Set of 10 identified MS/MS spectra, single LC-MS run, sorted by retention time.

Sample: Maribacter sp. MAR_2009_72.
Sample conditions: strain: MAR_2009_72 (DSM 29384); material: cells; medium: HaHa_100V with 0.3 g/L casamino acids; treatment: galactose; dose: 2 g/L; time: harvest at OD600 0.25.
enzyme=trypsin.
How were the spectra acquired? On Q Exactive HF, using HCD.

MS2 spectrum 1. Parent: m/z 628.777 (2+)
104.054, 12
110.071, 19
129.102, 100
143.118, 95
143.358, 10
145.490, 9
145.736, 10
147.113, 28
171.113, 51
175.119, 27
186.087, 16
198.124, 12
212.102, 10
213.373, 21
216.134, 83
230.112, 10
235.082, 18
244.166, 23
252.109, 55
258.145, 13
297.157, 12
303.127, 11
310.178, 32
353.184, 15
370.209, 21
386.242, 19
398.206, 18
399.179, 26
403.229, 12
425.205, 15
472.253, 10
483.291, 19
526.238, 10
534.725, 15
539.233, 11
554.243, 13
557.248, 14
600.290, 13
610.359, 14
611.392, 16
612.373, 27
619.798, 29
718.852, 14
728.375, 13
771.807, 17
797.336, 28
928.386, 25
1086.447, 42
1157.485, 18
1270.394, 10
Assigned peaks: 147.113 is y1; 310.178 is y2; 425.205 is y3; 554.243 is y4; 797.336 is y6; 928.386 is y7; 1086.447 is y9; 1157.485 is y10; 171.113 is b2; 129.102 is y1-H2O; 534.725 is y9-H2O^2; 557.248 is b6-NH3; 143.118 is a2; 212.102 is internal AGT-H2O; 230.112 is internal AGT; 104.054 is immonium M
Proposed peptide: VAGTMNEEDYK (0.99)
Formula: C52H81N13O21S
Theoretical neutral mass: 1255.5391 Da
Explained intensity: 44%

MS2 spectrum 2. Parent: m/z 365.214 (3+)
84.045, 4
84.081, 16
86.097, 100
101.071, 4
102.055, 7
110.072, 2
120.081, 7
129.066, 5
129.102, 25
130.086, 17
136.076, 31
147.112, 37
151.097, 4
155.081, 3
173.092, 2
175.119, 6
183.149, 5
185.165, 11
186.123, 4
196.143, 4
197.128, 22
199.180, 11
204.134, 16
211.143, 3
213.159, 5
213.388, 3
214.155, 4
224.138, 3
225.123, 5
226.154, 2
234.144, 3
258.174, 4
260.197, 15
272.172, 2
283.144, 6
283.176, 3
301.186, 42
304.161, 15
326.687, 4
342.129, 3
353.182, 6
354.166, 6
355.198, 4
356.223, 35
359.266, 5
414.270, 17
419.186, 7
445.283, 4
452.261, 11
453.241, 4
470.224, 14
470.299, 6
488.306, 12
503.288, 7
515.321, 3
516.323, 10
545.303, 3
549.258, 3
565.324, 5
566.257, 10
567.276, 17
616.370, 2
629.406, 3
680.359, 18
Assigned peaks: 147.112 is y1; 204.134 is y2; 301.186 is y3; 151.097 is y3^2; 414.270 is y4; 226.154 is b2; 355.198 is b3; 470.224 is b4; 567.276 is b5; 680.359 is b6; 129.102 is y1-H2O; 130.086 is y1-NH3; 186.123 is y2-H2O; 283.176 is y3-H2O; 155.081 is internal PG; 183.149 is internal PI-CO; 211.143 is internal PI; 342.129 is internal PED; 84.045 is immonium E-H2O; 84.081 is immonium K-NH3; 86.097 is immonium L/I; 102.055 is immonium E
Proposed peptide: KPEDPILPGK (0.99)
Formula: C50H84N12O15
Theoretical neutral mass: 1092.6179 Da
Explained intensity: 53%

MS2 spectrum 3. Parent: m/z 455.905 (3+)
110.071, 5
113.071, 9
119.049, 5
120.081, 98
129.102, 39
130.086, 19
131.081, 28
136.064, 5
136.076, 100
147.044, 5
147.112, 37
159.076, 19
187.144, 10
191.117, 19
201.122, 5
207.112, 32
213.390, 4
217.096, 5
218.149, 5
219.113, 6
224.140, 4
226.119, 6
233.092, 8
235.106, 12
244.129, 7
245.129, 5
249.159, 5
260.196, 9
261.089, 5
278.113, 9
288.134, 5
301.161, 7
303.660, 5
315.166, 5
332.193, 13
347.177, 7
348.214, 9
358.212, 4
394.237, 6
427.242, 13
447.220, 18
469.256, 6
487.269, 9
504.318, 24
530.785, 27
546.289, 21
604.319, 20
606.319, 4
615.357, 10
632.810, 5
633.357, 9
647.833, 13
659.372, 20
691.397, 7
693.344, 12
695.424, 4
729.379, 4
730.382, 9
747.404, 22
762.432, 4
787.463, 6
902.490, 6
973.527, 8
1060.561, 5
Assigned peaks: 147.112 is y1; 218.149 is y2; 332.193 is y3; 447.220 is y4; 546.289 is y5; 659.372 is y6; 787.463 is y7; 394.237 is y7^2; 902.490 is y8; 973.527 is y9; 487.269 is y9^2; 1060.561 is y10; 530.785 is y10^2; 604.319 is y11^2; 647.833 is y12^2; 159.076 is b2; 129.102 is y1-H2O; 130.086 is y1-NH3; 201.122 is y2-NH3; 315.166 is y3-NH3; 288.134 is b3-H2O; 131.081 is a2; 207.112 is internal SF-CO; 217.096 is internal SF-H2O; 235.106 is internal SF; 244.129 is internal DK; 120.081 is immonium F
Proposed peptide: ASFSADKLVDNAK (0.99)
Formula: C59H96N16O21
Theoretical neutral mass: 1364.6936 Da
Explained intensity: 56%

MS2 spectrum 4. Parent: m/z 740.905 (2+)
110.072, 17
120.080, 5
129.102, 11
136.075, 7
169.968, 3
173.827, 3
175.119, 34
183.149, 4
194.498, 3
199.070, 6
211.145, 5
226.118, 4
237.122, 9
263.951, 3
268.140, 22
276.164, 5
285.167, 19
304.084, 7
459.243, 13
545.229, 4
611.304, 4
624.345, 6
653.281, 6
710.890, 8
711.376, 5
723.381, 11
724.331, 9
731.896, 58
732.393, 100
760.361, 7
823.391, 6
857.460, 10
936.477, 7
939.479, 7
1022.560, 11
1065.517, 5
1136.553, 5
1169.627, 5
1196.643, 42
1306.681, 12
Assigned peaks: 175.119 is y1; 459.243 is y3; 857.460 is y7; 1196.643 is y10; 285.167 is b2; 624.345 is b5; 1022.560 is b9; 1169.627 is b10; 1306.681 is b11; 268.140 is b2-NH3; 731.896 is precursor-H2O^2; 732.393 is precursor-NH3^2; 183.149 is internal PI-CO; 211.145 is internal PI; 110.072 is immonium H; 120.080 is immonium F
Proposed peptide: QRPIEGLVEFHR (0.90)
Formula: C66H105N21O18
Theoretical neutral mass: 1479.7946 Da
Explained intensity: 71%

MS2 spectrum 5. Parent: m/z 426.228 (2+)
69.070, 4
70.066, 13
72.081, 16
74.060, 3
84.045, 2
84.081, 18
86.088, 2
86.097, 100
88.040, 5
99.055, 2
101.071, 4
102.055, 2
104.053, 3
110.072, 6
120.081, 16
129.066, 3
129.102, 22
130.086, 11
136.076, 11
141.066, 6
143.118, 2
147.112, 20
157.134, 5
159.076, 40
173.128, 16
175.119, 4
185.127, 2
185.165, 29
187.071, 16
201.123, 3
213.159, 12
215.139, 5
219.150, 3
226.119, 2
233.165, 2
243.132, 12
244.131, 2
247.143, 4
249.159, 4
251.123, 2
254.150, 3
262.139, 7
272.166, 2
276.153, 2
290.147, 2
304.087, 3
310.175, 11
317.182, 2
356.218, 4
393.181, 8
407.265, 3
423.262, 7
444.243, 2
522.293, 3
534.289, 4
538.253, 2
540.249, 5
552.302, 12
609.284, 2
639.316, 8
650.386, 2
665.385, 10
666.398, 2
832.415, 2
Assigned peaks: 147.112 is y1; 310.175 is y2; 423.262 is y3; 552.302 is y4; 665.385 is y5; 187.071 is b2; 129.102 is y1-H2O; 130.086 is y1-NH3; 534.289 is y4-H2O; 88.040 is a1; 159.076 is a2; 157.134 is internal AL-CO; 185.127 is internal AL; 215.139 is internal LE-CO; 243.132 is internal LE; 356.218 is internal LEL; 84.045 is immonium E-H2O; 84.081 is immonium K-NH3; 86.097 is immonium L/I; 102.055 is immonium E; 136.076 is immonium Y
Proposed peptide: DALELYK (0.98)
Formula: C39H62N8O13
Theoretical neutral mass: 850.4436 Da
Explained intensity: 59%

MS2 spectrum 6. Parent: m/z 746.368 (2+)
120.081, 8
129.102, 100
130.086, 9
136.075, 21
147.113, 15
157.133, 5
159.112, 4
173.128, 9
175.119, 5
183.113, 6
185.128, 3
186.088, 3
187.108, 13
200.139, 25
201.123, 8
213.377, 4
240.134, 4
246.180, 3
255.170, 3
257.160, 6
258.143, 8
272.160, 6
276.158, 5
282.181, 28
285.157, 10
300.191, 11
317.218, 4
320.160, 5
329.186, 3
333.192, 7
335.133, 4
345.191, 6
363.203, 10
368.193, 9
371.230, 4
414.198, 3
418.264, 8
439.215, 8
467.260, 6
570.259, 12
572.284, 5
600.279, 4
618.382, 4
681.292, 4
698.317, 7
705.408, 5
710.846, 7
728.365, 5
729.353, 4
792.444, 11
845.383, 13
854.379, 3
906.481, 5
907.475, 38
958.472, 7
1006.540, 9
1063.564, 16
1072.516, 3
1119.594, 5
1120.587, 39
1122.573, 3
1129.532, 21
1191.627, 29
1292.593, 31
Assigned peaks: 147.113 is y1; 276.158 is y2; 439.215 is y3; 570.259 is y4; 698.317 is y5; 845.383 is y6; 958.472 is y7; 1072.516 is y8; 1129.532 is y9; 1292.593 is y10; 710.846 is y11^2; 200.139 is b2; 363.203 is b3; 129.102 is y1-H2O; 130.086 is y1-NH3; 258.143 is y2-H2O; 681.292 is y5-NH3; 414.198 is y6-H2O^2; 183.113 is b2-NH3; 345.191 is b3-H2O; 600.279 is b10-NH3^2; 285.157 is internal GNL; 335.133 is internal YGN; 120.081 is immonium F; 136.075 is immonium Y
Proposed peptide: AKYGNLFQMYEK (0.99)
Formula: C69H102N16O19S
Theoretical neutral mass: 1490.7228 Da
Explained intensity: 50%

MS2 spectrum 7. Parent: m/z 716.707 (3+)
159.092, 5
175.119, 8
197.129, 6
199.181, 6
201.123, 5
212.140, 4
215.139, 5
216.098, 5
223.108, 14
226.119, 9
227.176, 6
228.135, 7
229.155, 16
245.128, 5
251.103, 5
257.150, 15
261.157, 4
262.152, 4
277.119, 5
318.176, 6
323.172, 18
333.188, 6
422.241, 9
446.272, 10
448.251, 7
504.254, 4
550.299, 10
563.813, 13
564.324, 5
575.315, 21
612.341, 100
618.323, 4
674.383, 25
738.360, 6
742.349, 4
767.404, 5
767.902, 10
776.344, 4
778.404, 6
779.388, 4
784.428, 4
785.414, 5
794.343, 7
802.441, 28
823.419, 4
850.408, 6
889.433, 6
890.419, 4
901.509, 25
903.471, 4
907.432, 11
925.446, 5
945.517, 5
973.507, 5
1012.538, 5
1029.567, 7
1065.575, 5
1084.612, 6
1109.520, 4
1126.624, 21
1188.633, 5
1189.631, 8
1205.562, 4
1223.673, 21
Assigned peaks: 175.119 is y1; 262.152 is y2; 333.188 is y3; 446.272 is y4; 575.315 is y5; 674.383 is y6; 802.441 is y7; 901.509 is y8; 1029.567 is y9; 1126.624 is y10; 563.813 is y10^2; 1223.673 is y11; 612.341 is y11^2; 216.098 is b3; 925.446 is b10; 245.128 is y2-NH3; 784.428 is y7-H2O; 785.414 is y7-NH3; 1012.538 is y9-NH3; 794.343 is b9-H2O; 907.432 is b10-H2O; 197.129 is internal TI-H2O; 215.139 is internal TI; 226.119 is internal PQ; 228.135 is internal QV; 323.172 is internal PPQ; 422.241 is internal PPQV; 550.299 is internal PPQVQ
Proposed peptide: GASGGSFFTIPPQVQVEIASR (0.99)
Formula: C96H150N26O30
Theoretical neutral mass: 2147.1011 Da
Explained intensity: 65%

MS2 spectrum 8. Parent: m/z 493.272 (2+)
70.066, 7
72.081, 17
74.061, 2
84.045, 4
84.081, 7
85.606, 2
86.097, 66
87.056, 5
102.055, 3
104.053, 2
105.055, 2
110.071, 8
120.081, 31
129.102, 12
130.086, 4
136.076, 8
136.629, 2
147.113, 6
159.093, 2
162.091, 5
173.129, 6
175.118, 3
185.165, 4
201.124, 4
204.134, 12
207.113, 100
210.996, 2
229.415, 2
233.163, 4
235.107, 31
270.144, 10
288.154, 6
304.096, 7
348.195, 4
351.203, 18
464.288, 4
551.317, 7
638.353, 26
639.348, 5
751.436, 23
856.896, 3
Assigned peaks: 147.113 is y1; 551.317 is y4; 638.353 is y5; 751.436 is y6; 235.107 is b2; 348.195 is b3; 129.102 is y1-H2O; 130.086 is y1-NH3; 207.113 is a2; 173.129 is internal IS-CO; 201.124 is internal IS; 84.045 is immonium E-H2O; 84.081 is immonium K-NH3; 86.097 is immonium L/I; 102.055 is immonium E; 120.081 is immonium F; 136.076 is immonium Y
Proposed peptide: YAISKFEK (0.95)
Formula: C47H72N10O13
Theoretical neutral mass: 984.5280 Da
Explained intensity: 72%

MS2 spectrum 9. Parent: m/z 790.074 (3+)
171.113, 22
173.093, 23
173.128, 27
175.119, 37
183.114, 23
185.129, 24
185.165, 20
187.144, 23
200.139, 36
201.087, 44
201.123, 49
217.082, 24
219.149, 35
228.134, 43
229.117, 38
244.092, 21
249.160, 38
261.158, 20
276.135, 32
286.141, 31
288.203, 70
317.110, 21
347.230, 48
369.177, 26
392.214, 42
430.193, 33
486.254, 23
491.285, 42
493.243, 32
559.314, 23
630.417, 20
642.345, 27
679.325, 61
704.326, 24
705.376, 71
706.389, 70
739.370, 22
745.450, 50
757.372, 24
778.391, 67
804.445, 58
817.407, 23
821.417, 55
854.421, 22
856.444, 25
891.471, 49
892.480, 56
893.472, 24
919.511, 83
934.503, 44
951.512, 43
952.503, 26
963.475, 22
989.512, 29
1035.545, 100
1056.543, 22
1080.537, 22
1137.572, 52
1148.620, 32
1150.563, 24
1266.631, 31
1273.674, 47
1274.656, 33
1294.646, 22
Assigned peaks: 392.214 is y4; 491.285 is y5; 705.376 is y7; 804.445 is y8; 951.512 is y9; 1137.572 is y11; 1266.631 is y12; 171.113 is b2; 286.141 is b3; 486.254 is b5; 642.345 is b7; 757.372 is b8; 856.444 is b9; 934.503 is y9-NH3; 369.177 is b4-H2O; 739.370 is b8-H2O
Proposed peptide: LGDTVGVDVFVEGEFVDVVGTSK (0.90)
Formula: C106H166N24O37
Theoretical neutral mass: 2367.1846 Da
Explained intensity: 25%

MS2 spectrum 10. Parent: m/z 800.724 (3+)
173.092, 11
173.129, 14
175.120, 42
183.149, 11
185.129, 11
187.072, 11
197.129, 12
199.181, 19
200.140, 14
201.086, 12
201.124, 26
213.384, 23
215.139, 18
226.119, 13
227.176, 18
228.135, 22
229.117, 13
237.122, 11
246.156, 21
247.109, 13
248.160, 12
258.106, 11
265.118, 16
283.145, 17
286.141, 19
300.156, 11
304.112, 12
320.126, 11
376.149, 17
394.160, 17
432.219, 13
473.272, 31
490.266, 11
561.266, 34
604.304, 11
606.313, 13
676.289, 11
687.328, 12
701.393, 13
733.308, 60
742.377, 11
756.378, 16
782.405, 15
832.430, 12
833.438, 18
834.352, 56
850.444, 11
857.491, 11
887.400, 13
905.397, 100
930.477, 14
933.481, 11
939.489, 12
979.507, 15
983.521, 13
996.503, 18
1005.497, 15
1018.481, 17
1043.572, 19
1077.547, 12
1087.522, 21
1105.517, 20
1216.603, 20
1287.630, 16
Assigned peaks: 175.120 is y1; 246.156 is y2; 432.219 is y4; 561.266 is y5; 676.289 is y6; 733.308 is y7; 834.352 is y8; 905.397 is y9; 1018.481 is y10; 1105.517 is y11; 265.118 is b2; 394.160 is b3; 606.313 is b5; 833.438 is b7; 996.503 is b8; 247.109 is b2-H2O; 376.149 is b3-H2O; 701.393 is b6-H2O; 237.122 is a2; 173.092 is internal AT; 173.129 is internal SI-CO; 185.129 is internal IA; 187.072 is internal EG; 200.140 is internal LN-CO; 201.086 is internal EA; 201.124 is internal SI; 228.135 is internal LN; 229.117 is internal VE; 300.156 is internal VEA; 490.266 is internal VLNY
Proposed peptide: YTEIVLNYVEASIATGDEGEAR (0.99)
Formula: C104H162N26O39
Theoretical neutral mass: 2399.1492 Da
Explained intensity: 57%